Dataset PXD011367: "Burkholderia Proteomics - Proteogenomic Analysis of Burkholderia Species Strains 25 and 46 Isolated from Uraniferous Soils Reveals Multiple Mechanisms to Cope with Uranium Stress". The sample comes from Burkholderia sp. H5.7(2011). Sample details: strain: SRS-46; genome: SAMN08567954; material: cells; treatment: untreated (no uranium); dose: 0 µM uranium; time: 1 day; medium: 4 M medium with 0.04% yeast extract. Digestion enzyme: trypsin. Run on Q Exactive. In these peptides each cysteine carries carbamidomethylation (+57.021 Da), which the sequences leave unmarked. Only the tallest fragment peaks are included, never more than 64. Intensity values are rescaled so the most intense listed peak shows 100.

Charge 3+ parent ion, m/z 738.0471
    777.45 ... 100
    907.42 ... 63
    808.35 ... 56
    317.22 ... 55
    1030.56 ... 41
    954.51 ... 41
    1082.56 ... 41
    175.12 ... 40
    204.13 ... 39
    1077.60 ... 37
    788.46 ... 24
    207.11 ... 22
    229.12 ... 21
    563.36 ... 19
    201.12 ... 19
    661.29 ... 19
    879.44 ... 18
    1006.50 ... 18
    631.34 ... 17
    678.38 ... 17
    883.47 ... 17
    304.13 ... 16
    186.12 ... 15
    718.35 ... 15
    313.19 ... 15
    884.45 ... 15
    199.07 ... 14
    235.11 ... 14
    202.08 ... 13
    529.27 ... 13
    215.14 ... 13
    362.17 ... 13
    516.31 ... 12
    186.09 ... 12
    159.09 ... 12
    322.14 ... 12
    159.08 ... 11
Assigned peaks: 204.13 = y2 +GK, 317.22 = y3 +L, 563.36 = y5 +FV, 678.38 = y6 +D, 777.45 = y7 +V, 1077.60 = y10 +SNV, 661.29 = b6, 808.35 = b7 +F, 907.42 = b8 +V, 1006.50 = b9 +V, 186.12 = y2-H2O, 201.12 = internal VE-CO, 202.08 = internal SN, 229.12 = internal VE, 313.19 = internal NVV, 362.17 = internal VDF
Possible peptides: {"LAEM[Oxidation]EAFVVESNVVDFVLGK": "99%"}
Formula: C100H158N22O32S
Calculated mass: 2211.1133 Da
Precursor mass error: +2.8 ppm
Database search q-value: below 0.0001
Neutral mass: 2211.119 Da